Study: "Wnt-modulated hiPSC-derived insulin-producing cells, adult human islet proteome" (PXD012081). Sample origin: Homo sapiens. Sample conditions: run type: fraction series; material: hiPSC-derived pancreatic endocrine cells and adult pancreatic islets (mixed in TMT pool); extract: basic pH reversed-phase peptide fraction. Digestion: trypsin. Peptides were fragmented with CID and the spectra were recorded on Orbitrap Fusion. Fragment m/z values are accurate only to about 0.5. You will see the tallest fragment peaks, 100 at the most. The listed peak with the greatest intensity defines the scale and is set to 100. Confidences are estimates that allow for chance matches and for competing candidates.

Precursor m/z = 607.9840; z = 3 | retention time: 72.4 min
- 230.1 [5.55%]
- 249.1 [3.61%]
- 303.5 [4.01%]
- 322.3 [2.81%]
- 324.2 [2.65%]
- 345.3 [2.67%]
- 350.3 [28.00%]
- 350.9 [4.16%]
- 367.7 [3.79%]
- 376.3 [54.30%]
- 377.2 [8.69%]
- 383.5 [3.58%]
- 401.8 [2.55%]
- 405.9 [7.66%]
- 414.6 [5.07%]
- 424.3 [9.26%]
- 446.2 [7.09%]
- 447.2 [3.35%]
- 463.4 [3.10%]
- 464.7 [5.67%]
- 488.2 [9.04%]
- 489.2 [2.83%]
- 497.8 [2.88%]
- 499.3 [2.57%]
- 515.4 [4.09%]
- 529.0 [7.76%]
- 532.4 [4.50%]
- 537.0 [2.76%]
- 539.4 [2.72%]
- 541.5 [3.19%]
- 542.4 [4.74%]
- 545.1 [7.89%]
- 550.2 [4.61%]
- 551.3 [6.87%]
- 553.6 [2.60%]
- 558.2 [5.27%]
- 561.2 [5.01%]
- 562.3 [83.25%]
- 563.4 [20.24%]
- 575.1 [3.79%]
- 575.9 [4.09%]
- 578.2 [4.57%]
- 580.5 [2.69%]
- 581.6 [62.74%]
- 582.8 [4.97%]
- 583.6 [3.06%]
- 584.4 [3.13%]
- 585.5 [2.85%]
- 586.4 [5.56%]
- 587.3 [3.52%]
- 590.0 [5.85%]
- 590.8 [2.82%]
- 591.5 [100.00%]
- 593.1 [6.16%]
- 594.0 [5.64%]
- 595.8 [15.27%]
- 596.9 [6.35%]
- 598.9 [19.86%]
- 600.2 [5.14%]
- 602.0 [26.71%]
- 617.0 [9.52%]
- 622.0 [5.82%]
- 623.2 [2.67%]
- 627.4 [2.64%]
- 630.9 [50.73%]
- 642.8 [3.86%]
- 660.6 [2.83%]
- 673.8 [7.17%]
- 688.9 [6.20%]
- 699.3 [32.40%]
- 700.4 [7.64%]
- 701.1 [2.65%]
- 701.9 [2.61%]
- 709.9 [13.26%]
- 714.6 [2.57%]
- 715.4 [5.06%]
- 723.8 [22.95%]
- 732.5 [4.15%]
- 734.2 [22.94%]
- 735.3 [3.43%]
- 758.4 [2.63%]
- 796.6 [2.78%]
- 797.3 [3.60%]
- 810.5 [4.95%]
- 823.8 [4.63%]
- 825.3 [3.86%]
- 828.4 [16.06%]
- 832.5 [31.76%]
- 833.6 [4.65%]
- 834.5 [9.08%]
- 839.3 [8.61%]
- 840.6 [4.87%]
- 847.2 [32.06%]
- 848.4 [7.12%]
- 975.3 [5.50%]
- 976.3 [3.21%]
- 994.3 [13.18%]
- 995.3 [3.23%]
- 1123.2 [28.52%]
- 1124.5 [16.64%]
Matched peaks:
350.3: y3++
376.3: y1
377.2: y1 isotope
424.3: b5++
446.2: b2
488.2: y5++
562.3: y2 or b7++
602.0: parent-H2O+++
630.9: b8++
699.3: y3
700.4: y3 isotope
723.8: b9++
734.2: b4
735.3: b4 isotope
828.4: y4
847.2: b5
848.4: b5 isotope
994.3: b6
995.3: b6 isotope
1123.2: b7
Candidate: [TMT6plex]-SEC[Carbamidomethyl]QLFEHWK[TMT6plex] - secure, 99%
PTMs: a TMT 6/10/11-plex tag on the N-terminus, carbamidomethylation on C3 and a TMT 6/10/11-plex tag on K10
Chemical formula: C77[13C]8H126N18[15N]2O22S
Precursor mass error: +0.9 ppm
Share of listed intensity explained: 44%
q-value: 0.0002
Source protein: ATP-binding cassette sub-family C member 8 (ABCC8, Q09428)
Protein positions: 919-928
Stretches of unproven order: S1-E2, C3-Q4